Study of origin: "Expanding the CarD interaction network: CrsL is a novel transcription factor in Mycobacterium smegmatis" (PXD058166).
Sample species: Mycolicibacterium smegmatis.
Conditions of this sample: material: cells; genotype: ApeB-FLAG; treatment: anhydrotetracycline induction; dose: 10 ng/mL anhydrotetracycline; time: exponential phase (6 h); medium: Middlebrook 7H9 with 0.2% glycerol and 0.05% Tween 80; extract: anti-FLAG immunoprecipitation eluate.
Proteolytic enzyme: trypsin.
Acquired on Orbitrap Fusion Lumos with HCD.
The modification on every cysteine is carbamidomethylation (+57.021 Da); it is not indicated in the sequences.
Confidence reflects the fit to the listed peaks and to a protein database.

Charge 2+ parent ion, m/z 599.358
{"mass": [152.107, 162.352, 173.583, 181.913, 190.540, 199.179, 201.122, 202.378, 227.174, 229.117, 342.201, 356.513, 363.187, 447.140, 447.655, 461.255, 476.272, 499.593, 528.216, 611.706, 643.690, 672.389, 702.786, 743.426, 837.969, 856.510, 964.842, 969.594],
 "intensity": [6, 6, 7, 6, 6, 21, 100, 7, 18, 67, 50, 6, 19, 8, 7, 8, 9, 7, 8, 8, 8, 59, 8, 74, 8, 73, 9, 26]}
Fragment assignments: 363.187 is y3 +SEK, 476.272 is y4 +I, 672.389 is y6 +PV, 743.426 is y7 +A, 856.510 is y8 +L, 969.594 is y9 +I, 229.117 is b2 +DI, 342.201 is b3 +I, 201.122 is a2, 199.179 is internal II-CO, 227.174 is internal II
Putative IDs:
- DIILAPVISEK [near certain]
PTMs: none | Chemical formula: C55H96N12O17 | Bond coverage: 6 of 10 | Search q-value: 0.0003 | Source protein: Large ribosomal subunit protein uL23 (rplW, A0QSD3) | Protein's organism: Mycolicibacterium smegmatis | Neutral mass: 1196.701 Da | Residues the ladder does not order: D1-I2, P6-V7, S9-K11